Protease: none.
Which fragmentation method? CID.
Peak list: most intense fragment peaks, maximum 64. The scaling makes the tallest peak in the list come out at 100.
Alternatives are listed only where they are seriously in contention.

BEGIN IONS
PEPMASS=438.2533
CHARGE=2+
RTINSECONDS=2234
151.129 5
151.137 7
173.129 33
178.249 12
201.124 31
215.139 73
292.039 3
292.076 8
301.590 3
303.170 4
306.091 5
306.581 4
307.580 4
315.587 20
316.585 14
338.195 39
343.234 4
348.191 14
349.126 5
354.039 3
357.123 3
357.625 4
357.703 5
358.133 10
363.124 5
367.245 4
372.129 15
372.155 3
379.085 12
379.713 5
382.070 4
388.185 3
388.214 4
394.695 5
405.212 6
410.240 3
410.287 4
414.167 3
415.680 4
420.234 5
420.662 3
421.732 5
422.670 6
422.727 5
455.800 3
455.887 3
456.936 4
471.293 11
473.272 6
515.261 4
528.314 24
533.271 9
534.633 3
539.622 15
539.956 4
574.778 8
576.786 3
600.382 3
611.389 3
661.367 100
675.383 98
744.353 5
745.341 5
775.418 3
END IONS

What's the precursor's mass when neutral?
874.492 Da; that is (m/z − 1.00728) times 2.

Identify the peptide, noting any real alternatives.
SIFGGAKPV
Conf.: 99%
Alternatives: none found

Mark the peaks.
y2 +PV: 215.139
y3 +K: 343.234
y5 +GA: 471.293
y6 +G: 528.314
y7 +F: 675.383
y7^2: 338.195
b2 +SI: 201.124
b3 +F: 348.191
b4 +G: 405.212
b6 +GA: 533.271
b7 +K: 661.367
b8^2 +P: 379.713
b6-H2O: 515.261
a2: 173.129

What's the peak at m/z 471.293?
mz=471.293; ion=y5; description=the last 5 residues (GAKPV), charge 1+

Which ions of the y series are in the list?
y2, y3, y5, y6 and y7.

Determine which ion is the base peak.
The peak at m/z 661.367 is assigned to b7, which represents the first 7 residues (SIFGGAK), charge 1+.